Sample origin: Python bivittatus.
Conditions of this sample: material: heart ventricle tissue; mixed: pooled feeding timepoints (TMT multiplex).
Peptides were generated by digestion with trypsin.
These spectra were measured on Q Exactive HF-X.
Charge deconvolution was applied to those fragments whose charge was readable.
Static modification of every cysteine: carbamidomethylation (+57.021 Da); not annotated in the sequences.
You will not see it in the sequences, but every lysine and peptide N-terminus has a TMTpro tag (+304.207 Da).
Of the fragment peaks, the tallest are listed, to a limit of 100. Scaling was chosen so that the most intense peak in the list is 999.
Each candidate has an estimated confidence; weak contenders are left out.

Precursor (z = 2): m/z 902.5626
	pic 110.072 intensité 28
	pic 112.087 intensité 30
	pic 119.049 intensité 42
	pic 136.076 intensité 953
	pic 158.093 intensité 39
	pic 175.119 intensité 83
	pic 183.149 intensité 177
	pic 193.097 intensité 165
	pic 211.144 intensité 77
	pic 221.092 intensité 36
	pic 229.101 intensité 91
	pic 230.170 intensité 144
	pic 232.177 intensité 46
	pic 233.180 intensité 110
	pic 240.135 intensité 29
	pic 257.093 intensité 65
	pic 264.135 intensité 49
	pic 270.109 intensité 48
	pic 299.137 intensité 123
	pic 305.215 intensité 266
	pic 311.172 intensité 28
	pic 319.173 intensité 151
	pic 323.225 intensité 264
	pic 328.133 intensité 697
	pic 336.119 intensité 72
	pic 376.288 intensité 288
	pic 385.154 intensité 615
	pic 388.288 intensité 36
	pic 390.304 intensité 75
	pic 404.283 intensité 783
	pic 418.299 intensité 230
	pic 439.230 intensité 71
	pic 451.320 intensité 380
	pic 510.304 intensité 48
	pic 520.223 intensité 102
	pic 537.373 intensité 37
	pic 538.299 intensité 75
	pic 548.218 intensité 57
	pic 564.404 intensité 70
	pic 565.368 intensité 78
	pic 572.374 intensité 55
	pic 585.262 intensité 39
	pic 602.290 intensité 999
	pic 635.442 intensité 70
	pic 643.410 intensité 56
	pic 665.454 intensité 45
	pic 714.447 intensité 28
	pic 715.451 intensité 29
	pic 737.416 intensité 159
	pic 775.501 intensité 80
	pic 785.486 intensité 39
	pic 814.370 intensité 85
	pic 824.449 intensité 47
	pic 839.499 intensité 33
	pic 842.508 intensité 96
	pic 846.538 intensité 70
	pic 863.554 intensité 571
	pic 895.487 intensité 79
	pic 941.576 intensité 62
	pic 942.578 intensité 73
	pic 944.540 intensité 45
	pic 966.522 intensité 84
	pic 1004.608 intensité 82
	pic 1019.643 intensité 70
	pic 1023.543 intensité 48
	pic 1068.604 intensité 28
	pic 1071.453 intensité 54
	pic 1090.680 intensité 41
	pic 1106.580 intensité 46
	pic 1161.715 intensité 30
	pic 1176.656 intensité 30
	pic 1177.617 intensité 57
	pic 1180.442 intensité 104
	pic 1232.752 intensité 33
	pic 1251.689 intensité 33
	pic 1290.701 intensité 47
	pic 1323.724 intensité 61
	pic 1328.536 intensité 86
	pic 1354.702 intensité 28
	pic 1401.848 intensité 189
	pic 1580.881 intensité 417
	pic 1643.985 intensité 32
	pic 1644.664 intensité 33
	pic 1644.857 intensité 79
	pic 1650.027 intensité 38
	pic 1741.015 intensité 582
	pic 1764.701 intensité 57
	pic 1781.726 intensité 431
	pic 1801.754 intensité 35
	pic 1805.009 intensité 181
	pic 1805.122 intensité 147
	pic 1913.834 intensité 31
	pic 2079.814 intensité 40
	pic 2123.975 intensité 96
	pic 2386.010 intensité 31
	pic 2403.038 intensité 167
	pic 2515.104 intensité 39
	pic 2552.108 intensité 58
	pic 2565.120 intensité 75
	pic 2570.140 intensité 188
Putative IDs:
- VPAAAAGVPTLTK | 0.95
Modified residues: only the fixed ones | Precursor error: -0.5 ppm | Bond coverage: 9 of 12 | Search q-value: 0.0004 | Species: Python bivittatus
Interpreted peaks: b1 404.28, y5 863.55, y1 451.32, a1 376.29, cleaved tag 305.22, b7 842.51, b8 M+1 942.58, y7 1019.64, b8 941.58, b4 643.41, b3 572.37, y3 665.45, y8 1090.68, b6 785.49, y10 1232.75, y9 1161.72, b5 714.45